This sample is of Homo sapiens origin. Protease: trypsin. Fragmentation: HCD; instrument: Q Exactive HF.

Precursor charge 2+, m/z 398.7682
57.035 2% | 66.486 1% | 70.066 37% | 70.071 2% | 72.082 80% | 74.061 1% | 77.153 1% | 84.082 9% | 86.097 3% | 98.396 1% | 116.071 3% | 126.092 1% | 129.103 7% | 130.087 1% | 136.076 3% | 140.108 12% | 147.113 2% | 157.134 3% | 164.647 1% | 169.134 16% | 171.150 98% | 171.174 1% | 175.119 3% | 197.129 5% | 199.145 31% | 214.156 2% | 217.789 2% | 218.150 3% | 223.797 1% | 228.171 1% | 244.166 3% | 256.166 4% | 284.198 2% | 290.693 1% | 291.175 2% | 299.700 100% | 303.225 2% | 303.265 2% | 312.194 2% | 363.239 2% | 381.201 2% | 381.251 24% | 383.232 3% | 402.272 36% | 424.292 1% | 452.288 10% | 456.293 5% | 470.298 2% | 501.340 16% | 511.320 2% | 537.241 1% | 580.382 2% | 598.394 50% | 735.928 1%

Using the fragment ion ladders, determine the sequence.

In neutral form, the 2+ precursor at m/z 398.7682 has a mass of 795.522 Da.

y series, read from the C-terminus, starting from water plus a proton (19.018):
y1 147.113: +128.095 = K
y2 218.150: +71.037 = A
y 402.272: +184.122 = a gap consistent with A + L/I
y 501.340: +99.068 = V
y 598.394: +97.054 = P
From the final y ion to the whole peptide (MH+): 198.14 = a mass that would fit V + V

From these steps alone: (198.14 Da)PV(184.122 Da)AK.

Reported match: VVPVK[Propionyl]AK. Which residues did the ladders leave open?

198.14 = VV (calculated 198.137)
184.122 = K[Propionyl] (calculated 184.121)
Total: 795.522 Da calculated, 795.522 Da from the precursor.

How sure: 90%
Fragment assignments: 299.700 (y5++); 171.150 (a2); 72.082 (immonium V); 598.394 (y5); 70.066 (immonium P); 402.272 (y3); 199.145 (b2); 381.251 (internal PVK[Propionyl]); 501.340 (y4); 169.134 (internal VP-CO); 452.288 (internal PVK[Propionyl]A); 84.082 (immonium K-NH3); 129.103 (y1-H2O); 197.129 (internal VP); 256.166 (internal K[Propionyl]A); 218.150 (y2); 147.113 (y1); 284.198 (internal VK[Propionyl]); 130.087 (y1-NH3); 228.171 (internal K[Propionyl]A-CO)